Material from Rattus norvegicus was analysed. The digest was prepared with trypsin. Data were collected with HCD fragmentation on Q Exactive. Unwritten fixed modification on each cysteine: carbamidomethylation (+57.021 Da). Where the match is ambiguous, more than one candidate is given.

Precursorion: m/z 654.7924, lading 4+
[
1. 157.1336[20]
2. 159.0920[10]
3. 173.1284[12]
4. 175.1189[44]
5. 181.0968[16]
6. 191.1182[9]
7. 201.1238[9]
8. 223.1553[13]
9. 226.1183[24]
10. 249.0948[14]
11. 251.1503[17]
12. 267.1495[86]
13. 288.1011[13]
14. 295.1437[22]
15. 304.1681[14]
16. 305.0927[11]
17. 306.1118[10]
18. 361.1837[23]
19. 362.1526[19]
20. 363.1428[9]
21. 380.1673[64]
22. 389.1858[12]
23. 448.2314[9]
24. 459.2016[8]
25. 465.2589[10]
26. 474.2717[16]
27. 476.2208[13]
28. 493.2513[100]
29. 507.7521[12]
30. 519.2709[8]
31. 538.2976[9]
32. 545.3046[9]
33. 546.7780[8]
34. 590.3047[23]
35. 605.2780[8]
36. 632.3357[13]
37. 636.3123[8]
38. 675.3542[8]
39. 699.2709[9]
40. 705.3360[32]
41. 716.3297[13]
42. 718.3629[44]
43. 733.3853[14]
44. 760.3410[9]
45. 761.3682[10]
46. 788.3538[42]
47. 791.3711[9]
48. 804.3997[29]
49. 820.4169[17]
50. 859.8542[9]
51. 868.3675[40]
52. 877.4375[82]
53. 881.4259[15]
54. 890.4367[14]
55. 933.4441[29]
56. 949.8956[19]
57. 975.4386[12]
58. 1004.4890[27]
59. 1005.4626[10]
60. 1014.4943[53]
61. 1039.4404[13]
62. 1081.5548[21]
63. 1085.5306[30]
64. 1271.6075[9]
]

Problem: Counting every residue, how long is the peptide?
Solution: It has 23 residues.

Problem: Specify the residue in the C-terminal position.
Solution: Arginine [R].

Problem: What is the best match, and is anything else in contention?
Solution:
  NQHIPQYCGSCWAHGSTSALADR (prob. 99%)

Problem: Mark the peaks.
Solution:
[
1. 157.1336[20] [n/a]
2. 159.0920[10] [W immonium]
3. 173.1284[12] [n/a]
4. 175.1189[44] [y1]
5. 181.0968[16] [y3++]
6. 191.1182[9] [n/a]
7. 201.1238[9] [n/a]
8. 223.1553[13] [int HI-CO]
9. 226.1183[24] [int PQ]
10. 249.0948[14] [n/a]
11. 251.1503[17] [int HI]
12. 267.1495[86] [n/a]
13. 288.1011[13] [n/a]
14. 295.1437[22] [n/a]
15. 304.1681[14] [n/a]
16. 305.0927[11] [int CGS]
17. 306.1118[10] [n/a]
18. 361.1837[23] [y3]
19. 362.1526[19] [n/a]
20. 363.1428[9] [b3-NH3]
21. 380.1673[64] [b3]
22. 389.1858[12] [n/a]
23. 448.2314[9] [n/a]
24. 459.2016[8] [n/a]
25. 465.2589[10] [a4]
26. 474.2717[16] [y4]
27. 476.2208[13] [b4-NH3]
28. 493.2513[100] [b4]
29. 507.7521[12] [y10++]
30. 519.2709[8] [n/a]
31. 538.2976[9] [n/a]
32. 545.3046[9] [y5]
33. 546.7780[8] [n/a]
34. 590.3047[23] [b5]
35. 605.2780[8] [n/a]
36. 632.3357[13] [y6]
37. 636.3123[8] [y12++]
38. 675.3542[8] [n/a]
39. 699.2709[9] [n/a]
40. 705.3360[32] [n/a]
41. 716.3297[13] [y13++]
42. 718.3629[44] [b6]
43. 733.3853[14] [y7]
44. 760.3410[9] [n/a]
45. 761.3682[10] [n/a]
46. 788.3538[42] [y15++]
47. 791.3711[9] [n/a]
48. 804.3997[29] [n/a]
49. 820.4169[17] [y8]
50. 859.8542[9] [y16-NH3++]
51. 868.3675[40] [y16++]
52. 877.4375[82] [y9]
53. 881.4259[15] [b7]
54. 890.4367[14] [n/a]
55. 933.4441[29] [n/a]
56. 949.8956[19] [y17++]
57. 975.4386[12] [n/a]
58. 1004.4890[27] [n/a]
59. 1005.4626[10] [n/a]
60. 1014.4943[53] [y10]
61. 1039.4404[13] [n/a]
62. 1081.5548[21] [n/a]
63. 1085.5306[30] [y11]
64. 1271.6075[9] [y12]
]

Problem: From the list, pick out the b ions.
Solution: b3, b4, b5, b6 and b7.

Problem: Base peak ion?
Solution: The ion at m/z 493.2513 is b4, corresponding to the first 4 residues (NQHI), charge 1+.

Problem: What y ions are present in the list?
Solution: y1, y3, y4, y5, y6, y7, y8, y9, y10, y11, y12, y13, y15, y16 and y17.

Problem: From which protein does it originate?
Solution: Cathepsin Z (Ctsz, Q9R1T3), residues 84 to 106.